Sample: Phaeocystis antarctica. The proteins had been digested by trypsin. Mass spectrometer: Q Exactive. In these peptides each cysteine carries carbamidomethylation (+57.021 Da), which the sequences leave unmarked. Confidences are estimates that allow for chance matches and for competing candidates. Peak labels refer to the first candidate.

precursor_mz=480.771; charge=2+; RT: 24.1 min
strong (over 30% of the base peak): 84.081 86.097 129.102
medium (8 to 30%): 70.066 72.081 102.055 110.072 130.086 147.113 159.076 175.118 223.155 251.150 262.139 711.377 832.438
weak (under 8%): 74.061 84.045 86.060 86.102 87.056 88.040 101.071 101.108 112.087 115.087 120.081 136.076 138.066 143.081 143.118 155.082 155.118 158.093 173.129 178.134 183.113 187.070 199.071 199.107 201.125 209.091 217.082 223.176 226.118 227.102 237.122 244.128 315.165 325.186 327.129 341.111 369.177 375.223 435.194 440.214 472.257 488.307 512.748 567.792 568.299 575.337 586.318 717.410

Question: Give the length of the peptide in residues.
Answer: 9 residues.

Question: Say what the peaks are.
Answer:
- 147.113: y1 +K
- 262.139: y2 +D
- 375.223: y3 +I
- 488.307: y4 +L
- 575.337: y5 +S
- 717.410: y7 +AA
- 832.438: y8 +D
- 244.128: b2 +KD
- 315.165: b3 +A
- 237.122: b5^2 +AS
- 586.318: b6 +L
- 129.102: y1-H2O
- 130.086: y1-NH3
- 226.118: b2-H2O
- 227.102: b2-NH3
- 369.177: b4-NH3
- 101.108: a1
- 472.257: p-NH3^2
- 84.081: Imm-K-NH3
- 86.097: Imm-L/I
- 88.040: Imm-D

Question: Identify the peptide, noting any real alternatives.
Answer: KDAASLIDK [confident, 99%]

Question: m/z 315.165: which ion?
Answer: m/z: 315.165 | Ion: b3 | Description: the first 3 residues (KDA), charge 1+

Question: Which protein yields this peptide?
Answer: ATP synthase CF0 B' subunit (atpG, G9FIC5), residues 117 to 125.

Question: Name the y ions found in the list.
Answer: y1, y2, y3, y4, y5, y7 and y8.